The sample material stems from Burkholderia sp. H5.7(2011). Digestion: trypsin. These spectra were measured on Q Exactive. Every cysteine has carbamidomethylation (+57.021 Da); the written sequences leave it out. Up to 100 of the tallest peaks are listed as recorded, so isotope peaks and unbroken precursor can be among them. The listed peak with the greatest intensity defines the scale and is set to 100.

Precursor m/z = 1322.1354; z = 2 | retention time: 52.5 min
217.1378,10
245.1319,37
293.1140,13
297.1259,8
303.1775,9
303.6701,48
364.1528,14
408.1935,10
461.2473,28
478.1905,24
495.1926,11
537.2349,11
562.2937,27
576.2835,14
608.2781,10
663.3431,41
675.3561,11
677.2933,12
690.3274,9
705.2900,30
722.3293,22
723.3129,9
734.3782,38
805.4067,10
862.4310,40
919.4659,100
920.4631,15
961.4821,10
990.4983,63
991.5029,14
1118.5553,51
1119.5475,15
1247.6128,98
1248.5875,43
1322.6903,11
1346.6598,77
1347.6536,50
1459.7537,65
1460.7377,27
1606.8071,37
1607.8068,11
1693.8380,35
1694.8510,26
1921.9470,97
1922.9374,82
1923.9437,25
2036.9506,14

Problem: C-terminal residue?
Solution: R (arginine).

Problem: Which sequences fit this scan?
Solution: LMYEANPMSFIVEQAGGAATTGTQR, confident, 99%

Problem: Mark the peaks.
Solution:
m/z 919.4659: y10
m/z 1247.6128: y13
m/z 1921.9470: y19
m/z 1922.9374: y19+i
m/z 1346.6598: y14
m/z 1459.7537: y15
m/z 990.4983: y11
m/z 1118.5553: y12
m/z 1347.6536: y14+i
m/z 663.3431: y6
m/z 862.4310: y9
m/z 734.3782: y7
m/z 245.1319: b2
m/z 1606.8071: y16
m/z 1693.8380: y17
m/z 705.2900: b6-NH3
m/z 461.2473: y4
m/z 562.2937: y5
m/z 1694.8510: y17+i
m/z 1923.9437: y19+2i
m/z 478.1905: internal YEAN
m/z 722.3293: b6
m/z 920.4631: y10+i
m/z 364.1528: internal YEA
m/z 576.2835: internal PMSFI
m/z 991.5029: y11+i
m/z 293.1140: internal YE
m/z 1607.8068: y16+i
m/z 495.1926: internal MYEA
m/z 537.2349: b4
m/z 675.3561: internal PMSFIV
m/z 961.4821: y19²⁺
m/z 608.2781: b5
m/z 408.1935: b3
m/z 217.1378: a2
m/z 805.4067: y8
m/z 303.1775: y2

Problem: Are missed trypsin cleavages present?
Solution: Zero.